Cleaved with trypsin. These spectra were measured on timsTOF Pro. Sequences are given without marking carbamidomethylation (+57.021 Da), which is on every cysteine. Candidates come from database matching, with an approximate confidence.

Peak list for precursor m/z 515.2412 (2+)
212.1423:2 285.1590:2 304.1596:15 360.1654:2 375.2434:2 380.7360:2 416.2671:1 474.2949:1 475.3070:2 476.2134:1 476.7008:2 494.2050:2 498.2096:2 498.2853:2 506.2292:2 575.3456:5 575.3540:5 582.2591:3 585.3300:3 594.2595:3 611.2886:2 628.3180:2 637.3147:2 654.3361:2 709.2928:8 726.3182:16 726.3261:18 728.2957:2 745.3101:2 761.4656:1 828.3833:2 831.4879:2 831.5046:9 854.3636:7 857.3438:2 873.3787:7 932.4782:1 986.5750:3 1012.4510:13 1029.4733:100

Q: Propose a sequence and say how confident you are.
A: RQYYDER (confident)

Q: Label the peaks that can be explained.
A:
304.1596  y(2)
506.2292  parent-H2O²⁺
582.2591  y(4)
594.2595  b(4)-NH3
611.2886  b(4)
709.2928  b(5)-NH3
726.3182  b(5)
728.2957  y(5)-NH3
745.3101  y(5)
873.3787  y(6)
1029.4733  parent

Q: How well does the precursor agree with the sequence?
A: The m/z calculates to 515.2411, so the error is +0.3 ppm.

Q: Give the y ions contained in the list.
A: y2, y4, y5 and y6.

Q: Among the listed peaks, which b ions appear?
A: b4 and b5.

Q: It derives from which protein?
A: Outer membrane protein (CCNA_03669, A0A0H3CC64), residues 85 to 91.